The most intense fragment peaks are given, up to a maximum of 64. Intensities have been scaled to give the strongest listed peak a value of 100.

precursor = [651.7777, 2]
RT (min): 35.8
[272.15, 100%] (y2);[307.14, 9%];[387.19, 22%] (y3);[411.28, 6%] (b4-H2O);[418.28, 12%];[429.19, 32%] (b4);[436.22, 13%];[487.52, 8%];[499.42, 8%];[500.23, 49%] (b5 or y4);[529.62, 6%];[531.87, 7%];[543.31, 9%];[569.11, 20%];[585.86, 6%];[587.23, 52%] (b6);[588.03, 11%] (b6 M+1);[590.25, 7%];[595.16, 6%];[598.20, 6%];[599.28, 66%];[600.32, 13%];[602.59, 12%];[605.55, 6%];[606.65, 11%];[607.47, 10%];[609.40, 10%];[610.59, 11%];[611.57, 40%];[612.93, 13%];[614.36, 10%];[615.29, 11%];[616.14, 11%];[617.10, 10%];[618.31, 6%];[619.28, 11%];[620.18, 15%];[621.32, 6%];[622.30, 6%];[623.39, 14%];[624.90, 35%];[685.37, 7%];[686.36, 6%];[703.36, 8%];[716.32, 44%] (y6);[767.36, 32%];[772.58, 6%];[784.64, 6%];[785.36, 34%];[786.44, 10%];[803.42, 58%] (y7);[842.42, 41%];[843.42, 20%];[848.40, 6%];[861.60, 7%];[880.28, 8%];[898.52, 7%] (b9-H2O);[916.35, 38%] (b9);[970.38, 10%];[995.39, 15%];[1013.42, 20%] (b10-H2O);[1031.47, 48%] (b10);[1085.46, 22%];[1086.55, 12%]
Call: [-17.0265]-QDSDASSELDPR
Probability correct: 99%
Mods: cyclisation to pyroglutamate on the N-terminus; Bond coverage: 5 of 11; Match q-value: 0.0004; Residues whose order the peaks leave open: Q1-D4, S7-L9, P11-R12

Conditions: Organisms in this study: Mus musculus and Rattus norvegicus. The sample: material: brain membrane fraction; treatment: affinity purification with anti-TAFA1; method: Orbitrap Elite, CID top10. The protein sample was treated with trypsin for digestion. These are CID spectra. Fragment masses are of low resolution, good to about 0.5 m/z.